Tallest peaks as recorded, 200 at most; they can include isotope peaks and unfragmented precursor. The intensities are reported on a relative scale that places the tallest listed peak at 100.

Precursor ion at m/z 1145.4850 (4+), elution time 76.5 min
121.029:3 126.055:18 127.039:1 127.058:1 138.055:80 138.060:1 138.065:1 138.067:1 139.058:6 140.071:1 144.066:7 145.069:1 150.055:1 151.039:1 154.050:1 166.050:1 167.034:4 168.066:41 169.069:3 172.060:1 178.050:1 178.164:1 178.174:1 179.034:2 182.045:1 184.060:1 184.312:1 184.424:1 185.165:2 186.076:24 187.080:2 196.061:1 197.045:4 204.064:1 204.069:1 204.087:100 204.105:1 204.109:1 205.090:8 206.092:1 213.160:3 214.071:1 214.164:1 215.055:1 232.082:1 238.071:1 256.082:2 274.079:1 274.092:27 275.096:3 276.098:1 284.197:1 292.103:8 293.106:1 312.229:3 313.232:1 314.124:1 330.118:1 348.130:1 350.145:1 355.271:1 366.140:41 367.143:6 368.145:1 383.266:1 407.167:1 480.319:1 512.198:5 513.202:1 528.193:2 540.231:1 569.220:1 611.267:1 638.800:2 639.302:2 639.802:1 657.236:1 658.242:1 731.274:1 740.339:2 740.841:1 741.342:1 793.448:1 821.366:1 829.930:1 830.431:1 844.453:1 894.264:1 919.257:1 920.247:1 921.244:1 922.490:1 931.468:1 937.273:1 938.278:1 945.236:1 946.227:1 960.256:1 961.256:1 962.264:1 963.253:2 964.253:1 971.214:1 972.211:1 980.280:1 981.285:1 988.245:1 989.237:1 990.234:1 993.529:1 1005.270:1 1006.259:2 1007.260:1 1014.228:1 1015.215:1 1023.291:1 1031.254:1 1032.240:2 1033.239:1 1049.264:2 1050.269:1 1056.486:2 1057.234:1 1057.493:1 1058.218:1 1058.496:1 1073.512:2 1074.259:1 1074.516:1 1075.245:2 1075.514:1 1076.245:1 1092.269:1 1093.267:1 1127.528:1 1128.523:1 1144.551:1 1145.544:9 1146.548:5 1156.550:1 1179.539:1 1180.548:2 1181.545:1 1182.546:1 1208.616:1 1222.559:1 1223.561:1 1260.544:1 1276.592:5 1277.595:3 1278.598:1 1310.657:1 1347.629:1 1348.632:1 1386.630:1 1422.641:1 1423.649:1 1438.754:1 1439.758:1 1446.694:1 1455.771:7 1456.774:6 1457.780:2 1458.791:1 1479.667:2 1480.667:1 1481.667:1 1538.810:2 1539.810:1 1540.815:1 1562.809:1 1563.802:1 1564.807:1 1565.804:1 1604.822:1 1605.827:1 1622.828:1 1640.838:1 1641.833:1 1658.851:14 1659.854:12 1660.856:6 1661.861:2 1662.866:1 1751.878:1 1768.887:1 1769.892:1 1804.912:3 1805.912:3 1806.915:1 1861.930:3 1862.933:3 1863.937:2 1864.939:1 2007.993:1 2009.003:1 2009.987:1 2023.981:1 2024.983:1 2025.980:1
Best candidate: VLVAPPSEEAN(+3122.12)TTK selected as M+1 (probable)
PTMs: an N-glycan of composition HexNAc7Hex6Fuc1NeuAc2 on N11
Formula: C183H301N25O108
Calculated mass: 4576.8830 Da
Explained intensity: 72%
Bond coverage: 3 of 13
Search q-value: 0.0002
Protein match: Excitatory amino acid transporter 2 (Slc1a2, P43006)
Precursor neutral mass: 4577.911 Da (M+1 peak)
Order not shown by the fragments: V1-L2, P5-K14
Explained peaks: 1073.512 (y10), 213.160 (b2), 312.229 (b3), 383.266 (b4), 1056.486 (y10-NH3), 185.165 (a2), 355.271 (a4), 138.055 (HexNAc fragment oxonium), 144.066 (HexNAc fragment oxonium), 168.066 (HexNAc-2H2O oxonium), 186.076 (HexNAc-H2O oxonium), 204.087 (HexNAc oxonium), 274.092 (NeuAc-H2O oxonium), 292.103 (NeuAc oxonium), 366.140 (HexHexNAc oxonium), 512.198 (HexHexNAcFuc oxonium), 528.193 (Hex2HexNAc oxonium), 1455.771 (Y0), 1658.851 (Y1), 1804.912 (Y1+Fuc), 1861.930 (Y2), 284.197 (LVA internal), 540.231 (PPSEE internal), 611.267 (PPSEEA internal), 145.069 (HexNAc fragment oxonium 13C), 169.069 (HexNAc-2H2O oxonium 13C), 187.080 (HexNAc-H2O oxonium 13C), 205.090 (HexNAc oxonium 13C), 206.092 (HexNAc oxonium 13C2), 214.164 (b2 13C), 275.096 (NeuAc-H2O oxonium 13C), 276.098 (NeuAc-H2O oxonium 13C2), 293.106 (NeuAc oxonium 13C), 313.232 (b3 13C), 367.143 (HexHexNAc oxonium 13C), 368.145 (HexHexNAc oxonium 13C2), 513.202 (HexHexNAcFuc oxonium 13C), 1057.493 (y10-NH3 13C), 1058.496 (y10-NH3 13C2), 1074.516 (y10 13C), 1075.514 (y10 13C2), 1456.774 (Y0 13C), 1457.780 (Y0 13C2), 1458.791 (Y0 13C3), 1659.854 (Y1 13C), 1660.856 (Y1 13C2), 1661.861 (Y1 13C3), 1805.912 (Y1+Fuc 13C), 1806.915 (Y1+Fuc 13C2), 1862.933 (Y2 13C), 1863.937 (Y2 13C2), 1864.939 (Y2 13C3)

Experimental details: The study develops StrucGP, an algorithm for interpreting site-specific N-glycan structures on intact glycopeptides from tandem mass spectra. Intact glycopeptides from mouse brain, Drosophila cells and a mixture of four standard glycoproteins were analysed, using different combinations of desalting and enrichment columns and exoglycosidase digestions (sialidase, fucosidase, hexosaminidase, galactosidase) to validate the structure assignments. Conditions of this sample: organism: Mus musculus; material: brain; treatment: untreated; extract: C18 desalting, MAX then HILIC glycopeptide enrichment. Proteolysis: trypsin. The spectra come from Orbitrap Fusion Lumos, and fragmentation was by HCD.